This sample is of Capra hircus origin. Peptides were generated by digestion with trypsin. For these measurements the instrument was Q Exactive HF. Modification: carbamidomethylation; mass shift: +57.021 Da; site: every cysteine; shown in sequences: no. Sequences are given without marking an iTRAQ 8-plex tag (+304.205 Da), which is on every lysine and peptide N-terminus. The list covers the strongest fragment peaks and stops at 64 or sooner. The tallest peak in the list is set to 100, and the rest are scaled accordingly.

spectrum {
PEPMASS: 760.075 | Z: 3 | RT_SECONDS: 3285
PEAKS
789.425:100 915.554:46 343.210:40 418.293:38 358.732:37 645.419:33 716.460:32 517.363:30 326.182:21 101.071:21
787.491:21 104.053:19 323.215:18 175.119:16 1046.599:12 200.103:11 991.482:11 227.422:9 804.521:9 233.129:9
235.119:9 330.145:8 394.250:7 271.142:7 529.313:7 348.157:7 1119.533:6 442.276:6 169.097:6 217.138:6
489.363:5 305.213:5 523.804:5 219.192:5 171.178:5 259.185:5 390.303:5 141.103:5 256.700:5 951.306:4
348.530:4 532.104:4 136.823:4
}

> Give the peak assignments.
101.07 → Imm-Q
104.05 → Imm-M
141.10 → int(PA-CO)
169.10 → int(PA)
175.12 → y1
200.10 → int(QA)
271.14 → int(QAA)
305.21 → whole tag
326.18 → y3-NH3
330.15 → int(PYS-H2O)
343.21 → y3
348.16 → int(PYS)
390.30 → a1
418.29 → b1
442.28 → y4
489.36 → a2
517.36 → b2
529.31 → y5
645.42 → b3
716.46 → b4
787.49 → b5
789.43 → y7
915.55 → b6
991.48 → y9
1046.60 → b7
1119.53 → y10

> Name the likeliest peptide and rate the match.
LVQAAQMLQSDPYSVPAR
Confidence in the match: 99%
Other possibilities: none

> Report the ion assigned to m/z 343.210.
m/z 343.210 is assigned as y3, that is, the last 3 residues (PAR), charge 1+.

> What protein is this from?
Vinculin (VCL, A0A452DLF4), residues 88 to 105 (other genes whose proteins hold it: 4).

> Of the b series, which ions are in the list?
b1, b2, b3, b4, b5, b6 and b7.